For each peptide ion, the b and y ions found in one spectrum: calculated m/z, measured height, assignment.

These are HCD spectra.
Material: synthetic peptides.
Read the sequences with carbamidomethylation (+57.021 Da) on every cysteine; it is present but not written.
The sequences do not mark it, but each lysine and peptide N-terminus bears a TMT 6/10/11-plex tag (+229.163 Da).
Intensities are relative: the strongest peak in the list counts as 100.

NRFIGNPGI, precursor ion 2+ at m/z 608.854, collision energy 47
132.102 10 y1
189.123 18 y2
286.176 100 y3
344.213 39 b1
380.737 8 b4(2+)
409.248 26 b5(2+)
466.269 48 b6(2+)
500.314 34 b2
514.796 6 b7(2+)
543.306 6 b8(2+)
647.383 10 b3
817.488 23 b5
931.531 43 b6

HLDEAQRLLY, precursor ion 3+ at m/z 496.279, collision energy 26
182.081 36 y1
184.118 3 b1(2+)
240.660 3 b2(2+)
295.165 8 y2
298.174 58 b3(2+)
362.695 33 b4(2+)
367.229 40 b1
382.227 2 y6(2+)
462.243 2 b6(2+)
480.313 9 b2
540.293 32 b7(2+)
564.350 13 y4
595.340 18 b3
596.835 77 b8(2+)
653.377 100 b9(2+)
692.409 33 y5
724.383 11 b4
763.446 40 y6
795.420 6 b5
892.489 24 y7
1007.516 18 y8

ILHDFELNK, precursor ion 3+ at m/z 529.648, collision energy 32
297.202 22 b3(2+)
302.205 1 y3(2+)
343.254 5 b1
354.716 100 b4(2+)
376.276 15 y1
428.250 28 b5(2+)
456.338 24 b2
490.319 54 y2
492.771 64 b6(2+)
549.313 9 b7(2+)
566.303 1 y7(2+)
593.397 10 b3
603.403 42 y3
606.335 2 b8(2+)
708.424 15 b4
732.445 23 y4
855.493 2 b5
879.514 10 y5
984.535 5 b6
994.541 5 y6

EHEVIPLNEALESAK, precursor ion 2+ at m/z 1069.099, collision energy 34
359.213 27 b1
376.276 22 y1
447.313 12 y2
496.272 19 b2
534.345 29 y3
625.314 58 b3
645.848 4 b9(2+)
663.387 16 y4
724.383 92 b4
776.472 11 y5
837.467 100 b5
847.509 12 y6
889.996 4 y14(2+)
976.551 6 y7
1047.604 4 b7
1090.594 8 y8
1161.646 3 b8
1203.678 6 y9
1290.689 6 b9
1300.731 98 y10
1413.815 19 y11
1474.810 3 b11
1512.883 9 y12
1603.853 3 b12
1641.926 3 y13
1778.985 3 y14